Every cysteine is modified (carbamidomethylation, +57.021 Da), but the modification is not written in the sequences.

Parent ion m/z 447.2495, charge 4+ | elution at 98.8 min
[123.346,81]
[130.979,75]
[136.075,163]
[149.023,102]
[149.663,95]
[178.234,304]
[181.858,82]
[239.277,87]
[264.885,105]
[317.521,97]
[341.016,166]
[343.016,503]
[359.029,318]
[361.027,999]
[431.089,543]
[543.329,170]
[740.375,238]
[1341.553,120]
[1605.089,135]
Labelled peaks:
136.08: imm. Y
543.33: y4+
740.38: b6+
Top candidate: DFHINLYQVLPWLK
Reliability: 60%
Other contenders: another sequence or form 40%
Neutral mass: 1784.969 Da

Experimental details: Enzyme: trypsin. MS/MS on Orbitrap Fusion Lumos, fragmentation by HCD.